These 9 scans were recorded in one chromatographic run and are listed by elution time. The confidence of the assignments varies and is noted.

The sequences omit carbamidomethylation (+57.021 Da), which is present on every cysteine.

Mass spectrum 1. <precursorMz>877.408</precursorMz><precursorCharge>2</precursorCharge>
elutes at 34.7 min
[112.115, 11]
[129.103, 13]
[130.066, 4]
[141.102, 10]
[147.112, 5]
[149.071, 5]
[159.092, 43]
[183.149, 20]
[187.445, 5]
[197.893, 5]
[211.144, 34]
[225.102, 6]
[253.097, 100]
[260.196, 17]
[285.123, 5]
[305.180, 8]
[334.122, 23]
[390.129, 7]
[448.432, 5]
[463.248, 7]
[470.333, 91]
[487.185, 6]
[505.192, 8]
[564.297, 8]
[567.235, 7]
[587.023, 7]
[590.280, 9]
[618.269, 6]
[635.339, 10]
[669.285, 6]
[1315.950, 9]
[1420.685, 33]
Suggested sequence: no peptide assigned

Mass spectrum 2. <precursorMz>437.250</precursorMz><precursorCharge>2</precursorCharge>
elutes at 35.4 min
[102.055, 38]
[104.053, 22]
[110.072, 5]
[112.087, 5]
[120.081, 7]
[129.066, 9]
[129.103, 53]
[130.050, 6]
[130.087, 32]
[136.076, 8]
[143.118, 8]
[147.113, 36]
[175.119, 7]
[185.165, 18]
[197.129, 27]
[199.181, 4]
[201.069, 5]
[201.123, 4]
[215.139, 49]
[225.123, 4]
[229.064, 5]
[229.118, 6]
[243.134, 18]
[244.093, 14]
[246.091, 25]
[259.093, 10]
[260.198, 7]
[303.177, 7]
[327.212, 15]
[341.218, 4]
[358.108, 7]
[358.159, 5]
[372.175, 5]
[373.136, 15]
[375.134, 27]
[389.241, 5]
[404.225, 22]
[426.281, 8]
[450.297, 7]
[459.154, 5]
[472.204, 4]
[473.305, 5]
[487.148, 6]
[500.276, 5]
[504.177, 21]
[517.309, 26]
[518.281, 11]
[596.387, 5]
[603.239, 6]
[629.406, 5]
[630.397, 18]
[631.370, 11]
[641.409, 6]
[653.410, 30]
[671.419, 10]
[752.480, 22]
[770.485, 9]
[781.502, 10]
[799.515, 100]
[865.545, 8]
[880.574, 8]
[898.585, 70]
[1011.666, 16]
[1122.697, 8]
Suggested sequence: EIIEEIK
Posterior probability: 50%
Close rivals: EILEEIK (prob. 15%); EIIEELK (prob. 15%)
Leucine and isoleucine cannot be told apart here.
Interpreted peaks for the leading candidate: {"129.10": "y1-H2O", "215.14": "a2", "102.06": "a1", "147.11": "y1", "130.09": "y1-NH3", "243.13": "b2", "518.28": "y4", "631.37": "y5", "260.20": "y2", "500.28": "y4-H2O", "372.18": "int IEE", "389.24": "y3", "225.12": "b2-H2O"}
Probable co-eluting peptide: MNEEVEIVGIRPTKK (4+, m/z 436.49): b2 246.09, b3 375.13, b4 504.18, y7 799.52, y8 898.59, y9 1011.67

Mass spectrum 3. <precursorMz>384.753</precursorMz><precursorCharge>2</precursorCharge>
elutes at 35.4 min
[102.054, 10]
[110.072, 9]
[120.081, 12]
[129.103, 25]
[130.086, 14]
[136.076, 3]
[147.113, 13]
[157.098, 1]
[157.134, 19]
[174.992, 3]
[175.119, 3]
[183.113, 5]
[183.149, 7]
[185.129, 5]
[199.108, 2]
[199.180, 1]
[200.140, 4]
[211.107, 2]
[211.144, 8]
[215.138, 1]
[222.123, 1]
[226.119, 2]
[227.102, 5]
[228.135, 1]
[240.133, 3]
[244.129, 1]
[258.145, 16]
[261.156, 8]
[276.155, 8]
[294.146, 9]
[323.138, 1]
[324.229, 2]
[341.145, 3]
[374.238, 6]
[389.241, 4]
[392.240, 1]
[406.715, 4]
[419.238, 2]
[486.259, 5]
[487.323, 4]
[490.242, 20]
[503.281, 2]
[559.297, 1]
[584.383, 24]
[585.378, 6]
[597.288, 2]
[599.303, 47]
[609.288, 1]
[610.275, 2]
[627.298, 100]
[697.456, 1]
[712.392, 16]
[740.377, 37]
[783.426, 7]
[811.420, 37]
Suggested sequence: ALPLINK
Posterior probability: 95%
Close rivals: nothing close
Monoisotopic mass: 767.4905 Da
Explained intensity: 22%
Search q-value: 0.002
Residues whose order the peaks leave open: none
Interpreted peaks: {"129.10": "y1-H2O", "584.38": "y5", "157.13": "a2", "130.09": "y1-NH3", "147.11": "y1", "261.16": "y2", "374.24": "y3", "185.13": "b2", "487.32": "y4", "244.13": "y2-NH3", "697.46": "y6"}
Probable co-eluting peptide: FRADHLAPENLEK (4+, m/z 385.70): y2 276.16, y3 389.24, b4 490.24, y4 503.28, b5 627.30, b7 811.42

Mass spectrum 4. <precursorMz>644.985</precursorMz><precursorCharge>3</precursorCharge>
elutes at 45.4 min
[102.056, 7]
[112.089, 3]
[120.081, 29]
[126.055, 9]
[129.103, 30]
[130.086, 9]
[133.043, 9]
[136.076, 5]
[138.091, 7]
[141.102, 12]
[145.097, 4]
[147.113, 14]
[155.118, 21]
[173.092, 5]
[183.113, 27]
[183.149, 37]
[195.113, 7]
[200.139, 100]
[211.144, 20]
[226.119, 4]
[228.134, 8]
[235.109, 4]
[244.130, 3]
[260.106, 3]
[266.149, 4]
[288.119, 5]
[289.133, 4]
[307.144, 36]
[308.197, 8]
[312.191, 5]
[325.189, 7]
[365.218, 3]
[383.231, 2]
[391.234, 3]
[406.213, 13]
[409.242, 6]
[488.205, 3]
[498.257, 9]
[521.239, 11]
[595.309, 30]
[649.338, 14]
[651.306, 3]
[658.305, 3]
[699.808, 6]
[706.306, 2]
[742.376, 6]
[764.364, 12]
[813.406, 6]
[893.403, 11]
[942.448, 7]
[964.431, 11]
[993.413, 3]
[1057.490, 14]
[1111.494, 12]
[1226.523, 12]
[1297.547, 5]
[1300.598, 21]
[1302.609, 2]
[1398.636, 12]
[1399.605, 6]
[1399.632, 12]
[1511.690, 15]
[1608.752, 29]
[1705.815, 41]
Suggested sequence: no peptide assigned

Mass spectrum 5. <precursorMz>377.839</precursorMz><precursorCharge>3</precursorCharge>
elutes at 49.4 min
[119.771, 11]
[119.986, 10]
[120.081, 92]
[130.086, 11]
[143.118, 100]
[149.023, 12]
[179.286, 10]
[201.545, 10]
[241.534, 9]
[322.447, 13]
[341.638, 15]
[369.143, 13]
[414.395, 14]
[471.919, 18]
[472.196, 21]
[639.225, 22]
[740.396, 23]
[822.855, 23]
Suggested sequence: no confident match

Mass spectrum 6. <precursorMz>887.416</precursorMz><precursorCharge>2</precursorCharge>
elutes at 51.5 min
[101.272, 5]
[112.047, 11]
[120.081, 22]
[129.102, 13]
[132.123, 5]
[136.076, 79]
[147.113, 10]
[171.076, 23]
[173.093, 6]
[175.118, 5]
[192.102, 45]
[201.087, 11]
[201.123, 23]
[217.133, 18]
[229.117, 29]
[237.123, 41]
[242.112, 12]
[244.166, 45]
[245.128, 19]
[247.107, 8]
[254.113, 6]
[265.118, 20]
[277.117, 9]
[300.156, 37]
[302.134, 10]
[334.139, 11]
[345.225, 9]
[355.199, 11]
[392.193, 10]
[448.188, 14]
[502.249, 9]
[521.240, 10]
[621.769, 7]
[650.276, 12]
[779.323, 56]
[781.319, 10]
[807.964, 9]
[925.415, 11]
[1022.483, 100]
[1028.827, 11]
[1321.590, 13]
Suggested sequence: unidentified

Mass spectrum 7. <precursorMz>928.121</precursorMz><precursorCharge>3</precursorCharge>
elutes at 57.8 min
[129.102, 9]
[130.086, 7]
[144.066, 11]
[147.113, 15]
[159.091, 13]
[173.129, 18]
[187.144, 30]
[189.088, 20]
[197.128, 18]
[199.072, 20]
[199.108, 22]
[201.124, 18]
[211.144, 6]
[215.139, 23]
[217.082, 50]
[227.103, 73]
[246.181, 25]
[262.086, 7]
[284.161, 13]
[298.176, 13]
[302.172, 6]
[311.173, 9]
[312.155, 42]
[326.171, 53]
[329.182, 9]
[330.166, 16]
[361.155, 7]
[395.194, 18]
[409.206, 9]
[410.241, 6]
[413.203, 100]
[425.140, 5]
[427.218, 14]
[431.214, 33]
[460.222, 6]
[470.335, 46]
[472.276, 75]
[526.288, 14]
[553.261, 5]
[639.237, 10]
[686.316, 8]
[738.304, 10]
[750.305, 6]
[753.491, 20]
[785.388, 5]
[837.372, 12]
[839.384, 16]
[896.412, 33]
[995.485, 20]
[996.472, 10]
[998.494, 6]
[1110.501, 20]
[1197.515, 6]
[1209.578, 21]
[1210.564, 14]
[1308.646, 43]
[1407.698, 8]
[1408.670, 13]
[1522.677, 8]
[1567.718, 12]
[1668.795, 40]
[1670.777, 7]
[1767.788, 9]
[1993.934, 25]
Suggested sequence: unknown

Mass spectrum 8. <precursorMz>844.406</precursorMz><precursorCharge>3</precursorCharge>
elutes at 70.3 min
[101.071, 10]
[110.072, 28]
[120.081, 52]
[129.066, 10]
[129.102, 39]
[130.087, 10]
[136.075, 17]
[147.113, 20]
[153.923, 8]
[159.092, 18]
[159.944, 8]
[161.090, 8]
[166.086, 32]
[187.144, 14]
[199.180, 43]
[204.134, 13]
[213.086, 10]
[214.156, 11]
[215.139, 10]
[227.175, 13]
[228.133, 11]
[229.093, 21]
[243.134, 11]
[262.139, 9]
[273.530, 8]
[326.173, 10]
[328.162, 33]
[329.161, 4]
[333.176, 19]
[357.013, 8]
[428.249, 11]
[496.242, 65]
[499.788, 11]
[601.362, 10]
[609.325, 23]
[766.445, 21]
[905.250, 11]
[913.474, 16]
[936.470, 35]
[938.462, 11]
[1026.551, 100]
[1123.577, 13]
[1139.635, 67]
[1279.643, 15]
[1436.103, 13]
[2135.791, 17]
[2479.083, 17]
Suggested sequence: not identified

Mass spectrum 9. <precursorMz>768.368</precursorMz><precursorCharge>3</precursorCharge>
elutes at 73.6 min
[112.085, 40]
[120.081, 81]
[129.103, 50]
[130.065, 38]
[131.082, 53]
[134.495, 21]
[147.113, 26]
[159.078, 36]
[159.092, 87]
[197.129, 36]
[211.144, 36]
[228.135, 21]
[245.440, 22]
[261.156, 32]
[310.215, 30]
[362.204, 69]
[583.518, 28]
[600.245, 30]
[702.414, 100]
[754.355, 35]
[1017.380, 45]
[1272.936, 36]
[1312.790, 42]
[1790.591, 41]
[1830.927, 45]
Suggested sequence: none found

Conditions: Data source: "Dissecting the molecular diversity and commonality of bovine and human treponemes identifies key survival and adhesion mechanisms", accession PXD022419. The sample: organism: Treponema pedis; material: cell pellet. Cleavage enzyme: trypsin. MS instrument: Q Exactive.